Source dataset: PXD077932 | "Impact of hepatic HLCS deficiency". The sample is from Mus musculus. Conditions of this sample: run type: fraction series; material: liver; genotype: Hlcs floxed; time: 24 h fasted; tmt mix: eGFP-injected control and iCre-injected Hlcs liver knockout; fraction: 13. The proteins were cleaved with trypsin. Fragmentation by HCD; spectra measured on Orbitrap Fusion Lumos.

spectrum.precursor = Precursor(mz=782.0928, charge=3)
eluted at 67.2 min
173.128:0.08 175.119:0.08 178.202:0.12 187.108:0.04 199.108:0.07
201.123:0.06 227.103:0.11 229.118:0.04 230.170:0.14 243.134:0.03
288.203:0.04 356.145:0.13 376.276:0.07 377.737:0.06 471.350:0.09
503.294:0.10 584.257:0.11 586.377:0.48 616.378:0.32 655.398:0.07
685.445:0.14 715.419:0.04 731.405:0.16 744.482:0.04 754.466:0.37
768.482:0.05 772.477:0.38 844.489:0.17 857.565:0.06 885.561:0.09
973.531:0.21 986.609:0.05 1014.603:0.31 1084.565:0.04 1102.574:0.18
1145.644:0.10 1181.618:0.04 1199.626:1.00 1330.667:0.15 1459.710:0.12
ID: K[TMT6plex]LDVSIEMPEELDISQLR
Match confidence: secure, 99%
Alternatives: -
Monoisotopic mass: 2343.2559 Da
Mass error: +0.3 ppm
Share of listed intensity explained: 94%
Bond coverage: 15 of 17
Taxon: Mus musculus
Fragment ions:
173.128:0.08 [internal SI-CO] 175.119:0.08 [y1] 178.202:0.12 [none] 187.108:0.04 [internal VS] 199.108:0.07 [internal PE-CO]
201.123:0.06 [internal SI] 227.103:0.11 [internal PE] 229.118:0.04 [internal LD] 230.170:0.14 [tag ion] 243.134:0.03 [internal IE]
288.203:0.04 [y2] 356.145:0.13 [internal PEE] 376.276:0.07 [none] 377.737:0.06 [b5-H2O++] 471.350:0.09 [b2]
503.294:0.10 [y4] 584.257:0.11 [internal PEELD] 586.377:0.48 [b3] 616.378:0.32 [y5] 655.398:0.07 [none]
685.445:0.14 [b4] 715.419:0.04 [none] 731.405:0.16 [y6] 744.482:0.04 [a5] 754.466:0.37 [b5-H2O]
768.482:0.05 [none] 772.477:0.38 [b5] 844.489:0.17 [y7] 857.565:0.06 [a6] 885.561:0.09 [b6]
973.531:0.21 [y8] 986.609:0.05 [a7] 1014.603:0.31 [b7] 1084.565:0.04 [y9-H2O] 1102.574:0.18 [y9]
1145.644:0.10 [b8] 1181.618:0.04 [y10-H2O] 1199.626:1.00 [y10] 1330.667:0.15 [y11] 1459.710:0.12 [y12]